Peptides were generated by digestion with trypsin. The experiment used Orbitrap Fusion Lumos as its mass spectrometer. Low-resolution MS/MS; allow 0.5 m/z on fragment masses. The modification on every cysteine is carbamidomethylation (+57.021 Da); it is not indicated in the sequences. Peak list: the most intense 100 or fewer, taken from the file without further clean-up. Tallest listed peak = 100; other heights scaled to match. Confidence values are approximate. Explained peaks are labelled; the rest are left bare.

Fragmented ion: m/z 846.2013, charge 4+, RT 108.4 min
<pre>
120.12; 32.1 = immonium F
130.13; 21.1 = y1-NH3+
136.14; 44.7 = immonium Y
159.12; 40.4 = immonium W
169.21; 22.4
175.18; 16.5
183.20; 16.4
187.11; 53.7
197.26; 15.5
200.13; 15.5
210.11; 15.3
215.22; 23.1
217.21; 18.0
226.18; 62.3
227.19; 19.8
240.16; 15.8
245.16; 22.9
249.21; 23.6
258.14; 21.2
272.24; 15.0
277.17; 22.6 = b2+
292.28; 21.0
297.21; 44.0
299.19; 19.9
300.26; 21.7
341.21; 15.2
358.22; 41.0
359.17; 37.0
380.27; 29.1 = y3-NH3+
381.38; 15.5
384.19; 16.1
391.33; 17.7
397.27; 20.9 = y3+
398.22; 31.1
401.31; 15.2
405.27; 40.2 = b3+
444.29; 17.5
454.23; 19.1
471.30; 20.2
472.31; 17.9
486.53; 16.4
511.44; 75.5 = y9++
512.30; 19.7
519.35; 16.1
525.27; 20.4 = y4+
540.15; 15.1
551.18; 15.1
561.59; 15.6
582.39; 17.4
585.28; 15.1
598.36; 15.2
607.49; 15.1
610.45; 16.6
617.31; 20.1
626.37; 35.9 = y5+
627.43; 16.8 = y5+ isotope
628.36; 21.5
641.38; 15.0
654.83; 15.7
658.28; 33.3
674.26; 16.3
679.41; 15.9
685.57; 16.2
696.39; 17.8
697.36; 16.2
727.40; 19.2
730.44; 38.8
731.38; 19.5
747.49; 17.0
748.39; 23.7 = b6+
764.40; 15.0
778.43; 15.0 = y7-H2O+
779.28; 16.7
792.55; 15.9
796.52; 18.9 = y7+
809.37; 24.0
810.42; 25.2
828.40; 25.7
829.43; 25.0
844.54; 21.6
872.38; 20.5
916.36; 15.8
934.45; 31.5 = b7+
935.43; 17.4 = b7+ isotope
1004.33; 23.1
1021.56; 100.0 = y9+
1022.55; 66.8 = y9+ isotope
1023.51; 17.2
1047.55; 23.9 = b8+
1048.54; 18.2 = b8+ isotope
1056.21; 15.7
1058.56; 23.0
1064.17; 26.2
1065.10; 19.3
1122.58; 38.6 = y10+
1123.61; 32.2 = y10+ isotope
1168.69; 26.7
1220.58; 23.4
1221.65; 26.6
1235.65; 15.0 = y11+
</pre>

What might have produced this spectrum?
1) FEQETLWLPQATIANLYQITPQAVTQHIK (secure, 99%)